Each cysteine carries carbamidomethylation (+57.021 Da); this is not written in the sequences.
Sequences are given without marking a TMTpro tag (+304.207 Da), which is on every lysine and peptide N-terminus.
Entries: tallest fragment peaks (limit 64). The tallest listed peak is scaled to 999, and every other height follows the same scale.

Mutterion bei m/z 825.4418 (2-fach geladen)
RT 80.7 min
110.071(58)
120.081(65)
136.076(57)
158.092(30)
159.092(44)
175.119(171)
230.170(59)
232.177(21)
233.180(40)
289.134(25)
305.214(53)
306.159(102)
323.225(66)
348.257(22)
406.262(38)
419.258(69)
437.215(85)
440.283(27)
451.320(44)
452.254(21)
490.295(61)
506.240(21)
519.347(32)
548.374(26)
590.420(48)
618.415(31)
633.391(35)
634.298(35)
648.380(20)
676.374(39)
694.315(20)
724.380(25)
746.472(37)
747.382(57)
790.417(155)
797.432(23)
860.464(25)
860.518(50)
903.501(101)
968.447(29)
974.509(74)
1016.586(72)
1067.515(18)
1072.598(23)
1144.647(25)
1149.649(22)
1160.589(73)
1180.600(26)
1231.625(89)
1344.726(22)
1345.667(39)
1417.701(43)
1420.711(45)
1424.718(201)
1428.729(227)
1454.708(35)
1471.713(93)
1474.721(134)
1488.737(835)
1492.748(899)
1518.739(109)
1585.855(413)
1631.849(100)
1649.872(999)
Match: NAWNIIQAEMR
Match confidence: firm
Not ruled out: none close
Mods: only the fixed ones
Calculated monoisotopic mass: 1648.8680 Da
Precursor mass error: +0.6 ppm
Explained intensity: 36%
Species: Rattus norvegicus
Order not shown by the fragments: A8-E9
Ions assigned:
  175.119 y1 +R
  306.159 y2 +M
  506.240 y4 +AE
  634.298 y5 +Q
  747.382 y6 +I
  860.464 y7 +I
  974.509 y8 +N
  1160.589 y9 +W
  1231.625 y10 +A
  419.258 b1 +N
  490.295 b2 +A
  676.374 b3 +W
  790.417 b4 +N
  903.501 b5 +I
  1016.586 b6 +I
  1144.647 b7 +Q
  1344.726 b9 +AE
  158.092 y1-17
  289.134 y2-17
  648.380 a3
  1649.872 prec
  159.092 immonium W
  305.214 tag ion

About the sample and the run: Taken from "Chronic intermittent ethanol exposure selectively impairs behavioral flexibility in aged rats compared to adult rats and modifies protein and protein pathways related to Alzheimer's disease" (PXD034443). Derived from Rattus norvegicus. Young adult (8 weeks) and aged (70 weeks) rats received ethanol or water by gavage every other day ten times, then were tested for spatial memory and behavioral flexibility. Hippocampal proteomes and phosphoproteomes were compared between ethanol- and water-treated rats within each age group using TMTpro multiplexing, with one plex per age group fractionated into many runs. Digestion: trypsin. Instrument: Q Exactive HF.